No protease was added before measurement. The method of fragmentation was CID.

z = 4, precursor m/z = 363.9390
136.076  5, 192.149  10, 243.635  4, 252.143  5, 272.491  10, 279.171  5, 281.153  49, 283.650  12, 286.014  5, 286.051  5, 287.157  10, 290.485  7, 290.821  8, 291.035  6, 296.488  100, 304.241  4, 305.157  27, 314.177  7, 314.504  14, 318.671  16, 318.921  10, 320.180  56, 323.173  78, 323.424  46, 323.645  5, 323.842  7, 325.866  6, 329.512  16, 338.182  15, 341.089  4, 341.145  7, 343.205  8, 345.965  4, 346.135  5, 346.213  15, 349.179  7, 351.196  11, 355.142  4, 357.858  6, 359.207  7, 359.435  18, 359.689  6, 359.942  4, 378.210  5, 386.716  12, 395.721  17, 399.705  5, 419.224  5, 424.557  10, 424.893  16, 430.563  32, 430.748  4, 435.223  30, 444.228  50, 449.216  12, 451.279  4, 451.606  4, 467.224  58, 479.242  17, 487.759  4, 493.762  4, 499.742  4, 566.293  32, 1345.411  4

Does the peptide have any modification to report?
Yep: acetylation on the N-terminus.

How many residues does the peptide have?
11 residues in total.

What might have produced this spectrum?
[Acetyl]-MRRSKADVERY
Confidence: 95%

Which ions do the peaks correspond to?
296.49 -> b7 3+; 467.22 -> y3; 444.23 -> b7 2+; 566.29 -> y4; 435.22 -> b7-H2O 2+; 359.44 -> prec-H2O 4+; 329.51 -> b8 3+; 338.18 -> y2; 449.22 -> y3-H2O; 386.72 -> b6 2+; 283.65 -> y4 2+; 351.20 -> b5 2+; 424.56 -> b10 3+; 359.69 -> prec-H2O 4+ 13C; 136.08 -> immonium Y; 493.76 -> b8 2+; 243.64 -> b3 2+; 359.94 -> prec-H2O 4+ 13C2

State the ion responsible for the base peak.
The m/z 296.488 peak is b7 3+, meaning the first 7 residues (MRRSKAD), charge 3+.

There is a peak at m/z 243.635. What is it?
What appears at m/z 243.635 is b3 2+, namely the first 3 residues (MRR), charge 2+.

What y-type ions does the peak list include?
y2, y3 and y4.

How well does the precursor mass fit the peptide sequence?
The error is -2.4 ppm relative to the theoretical m/z of 363.9399.